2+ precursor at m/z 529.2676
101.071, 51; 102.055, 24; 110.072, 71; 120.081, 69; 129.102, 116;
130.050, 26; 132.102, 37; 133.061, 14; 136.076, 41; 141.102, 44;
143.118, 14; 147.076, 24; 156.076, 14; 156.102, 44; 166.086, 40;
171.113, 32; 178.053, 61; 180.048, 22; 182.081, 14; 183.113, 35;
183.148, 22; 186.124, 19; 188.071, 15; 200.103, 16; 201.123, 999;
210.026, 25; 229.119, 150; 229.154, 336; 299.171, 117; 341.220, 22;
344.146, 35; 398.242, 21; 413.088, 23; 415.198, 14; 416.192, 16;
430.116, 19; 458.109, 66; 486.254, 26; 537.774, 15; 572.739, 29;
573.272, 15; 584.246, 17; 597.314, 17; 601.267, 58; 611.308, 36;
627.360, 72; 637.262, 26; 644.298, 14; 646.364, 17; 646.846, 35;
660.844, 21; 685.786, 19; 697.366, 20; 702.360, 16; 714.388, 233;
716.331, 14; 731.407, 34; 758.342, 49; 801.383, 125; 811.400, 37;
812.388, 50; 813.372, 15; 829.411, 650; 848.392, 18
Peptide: DIDSGRNAPL 0.99
PTMs: none | Formula: C43H72N14O17 | Calculated mass: 1056.5200 Da | Share of listed intensity explained: 62% | Measured neutral mass: 1056.521 Da
Matched peaks:
101.071, 51 [unknown]; 102.055, 24 [unknown]; 110.072, 71 [unknown]; 120.081, 69 [unknown]; 129.102, 116 [unknown];
130.050, 26 [unknown]; 132.102, 37 [y1]; 133.061, 14 [unknown]; 136.076, 41 [unknown]; 141.102, 44 [unknown];
143.118, 14 [unknown]; 147.076, 24 [unknown]; 156.076, 14 [unknown]; 156.102, 44 [unknown]; 166.086, 40 [unknown];
171.113, 32 [unknown]; 178.053, 61 [unknown]; 180.048, 22 [unknown]; 182.081, 14 [unknown]; 183.113, 35 [unknown];
183.148, 22 [unknown]; 186.124, 19 [unknown]; 188.071, 15 [unknown]; 200.103, 16 [unknown]; 201.123, 999 [a2];
210.026, 25 [unknown]; 229.119, 150 [b2]; 229.154, 336 [y2]; 299.171, 117 [unknown]; 341.220, 22 [unknown];
344.146, 35 [b3]; 398.242, 21 [unknown]; 413.088, 23 [unknown]; 415.198, 14 [b8 2+]; 416.192, 16 [internal DSGR];
430.116, 19 [unknown]; 458.109, 66 [unknown]; 486.254, 26 [unknown]; 537.774, 15 [unknown]; 572.739, 29 [unknown];
573.272, 15 [unknown]; 584.246, 17 [unknown]; 597.314, 17 [unknown]; 601.267, 58 [unknown]; 611.308, 36 [unknown];
627.360, 72 [y6]; 637.262, 26 [unknown]; 644.298, 14 [b6]; 646.364, 17 [unknown]; 646.846, 35 [unknown];
660.844, 21 [unknown]; 685.786, 19 [unknown]; 697.366, 20 [y7-NH3]; 702.360, 16 [unknown]; 714.388, 233 [y7];
716.331, 14 [unknown]; 731.407, 34 [unknown]; 758.342, 49 [b7]; 801.383, 125 [unknown]; 811.400, 37 [y8-H2O];
812.388, 50 [y8-NH3]; 813.372, 15 [unknown]; 829.411, 650 [y8]; 848.392, 18 [unknown]

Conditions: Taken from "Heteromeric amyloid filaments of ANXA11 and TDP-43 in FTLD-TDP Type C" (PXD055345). This one is from Homo sapiens. Recorded for this sample: material: prefrontal cortex, sarkosyl-insoluble filament extract; clinical group: FTLD-TDP type C; extract: sarkosyl-insoluble, chymotrypsin digest; fraction: 1. Enzyme used for proteolysis: chymotrypsin. Mass spectrometer: Q Exactive Plus. Fragmentation method: HCD.